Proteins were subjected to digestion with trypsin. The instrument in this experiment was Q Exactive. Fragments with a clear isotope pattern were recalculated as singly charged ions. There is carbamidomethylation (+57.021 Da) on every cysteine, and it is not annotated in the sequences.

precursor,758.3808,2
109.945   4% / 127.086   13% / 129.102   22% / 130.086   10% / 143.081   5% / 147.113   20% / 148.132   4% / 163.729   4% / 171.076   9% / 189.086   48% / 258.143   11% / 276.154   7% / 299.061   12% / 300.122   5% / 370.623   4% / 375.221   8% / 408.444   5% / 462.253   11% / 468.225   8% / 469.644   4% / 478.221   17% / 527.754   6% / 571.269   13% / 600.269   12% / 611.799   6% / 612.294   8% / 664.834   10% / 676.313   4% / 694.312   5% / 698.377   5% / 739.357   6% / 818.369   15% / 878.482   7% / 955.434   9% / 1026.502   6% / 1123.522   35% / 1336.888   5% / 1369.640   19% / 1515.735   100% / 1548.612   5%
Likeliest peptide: TSPNRFDHVSVEK (prob. 0.99)
Elemental formula: C65H102N20O22
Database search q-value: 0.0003
Residues whose order the peaks leave open: T1-S2, P3-D7
Annotation:
* 129.10 = y(1)-H2O
* 130.09 = y(1)-NH3
* 147.11 = y(1)
* 171.08 = b(2)-H2O
* 189.09 = b(2)
* 258.14 = a(3)
* 276.15 = y(2)
* 375.22 = y(3)
* 462.25 = y(4)
* 478.22 = b(8)++
* 527.75 = b(9)++
* 571.27 = b(10)++
* 611.80 = b(11)-H2O++
* 612.29 = b(11)-NH3++
* 676.31 = b(12)-H2O++
* 698.38 = y(6)
* 818.37 = b(7)
* 955.43 = b(8)
* 1123.52 = b(10)-H2O
* 1369.64 = b(12)